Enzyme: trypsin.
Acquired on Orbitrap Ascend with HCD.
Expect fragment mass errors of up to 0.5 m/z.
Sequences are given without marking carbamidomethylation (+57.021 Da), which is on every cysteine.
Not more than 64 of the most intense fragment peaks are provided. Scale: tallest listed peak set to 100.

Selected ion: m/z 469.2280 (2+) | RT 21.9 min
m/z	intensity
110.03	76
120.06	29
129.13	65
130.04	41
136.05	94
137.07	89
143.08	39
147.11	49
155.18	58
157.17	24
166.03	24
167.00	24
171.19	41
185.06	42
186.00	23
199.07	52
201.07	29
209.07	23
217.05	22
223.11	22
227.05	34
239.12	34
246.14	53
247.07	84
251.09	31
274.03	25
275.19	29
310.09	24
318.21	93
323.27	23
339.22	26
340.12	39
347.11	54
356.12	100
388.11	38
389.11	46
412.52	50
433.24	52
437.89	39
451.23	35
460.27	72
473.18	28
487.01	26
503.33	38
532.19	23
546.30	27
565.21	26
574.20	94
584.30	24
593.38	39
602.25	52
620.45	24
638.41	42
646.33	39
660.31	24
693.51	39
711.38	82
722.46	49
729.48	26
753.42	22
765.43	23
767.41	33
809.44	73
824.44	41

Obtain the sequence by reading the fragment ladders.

The precursor appears at m/z 469.2280 with charge 2+; its neutral mass is 936.441 Da.

Start at 19.018 (water plus a proton) and follow the y series from the C-terminus:
y(n) 155.18: +136.16 = a gap of unknown composition
y(n) 318.21: +163.03 = Y
y(n) 433.24: +115.03 = D
y(n) 532.19: +98.95 = V
y(n) 646.33: +114.14 = N
y(n) 809.44: +163.11 = Y
From the final y ion to the whole peptide (MH+): 128.01 = K/Q

What the steps support is (K/Q)YNVDY<gap 136.16>; they leave the rest open.

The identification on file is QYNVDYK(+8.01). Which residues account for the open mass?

- K(+8.01): calculated 136.109, observed 136.16
Whole peptide: calculated 936.443 Da, measured 936.441.

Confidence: 99%
Peak annotations:
  155.18 y1
  318.21 y2
  433.24 y3
  532.19 y4
  646.33 y5
  809.44 y6
  620.45 b5
  274.03 b2-18
  275.19 b2-17
  765.43 b6-18
  460.27 parent-18(2+)
  136.05 immonium Y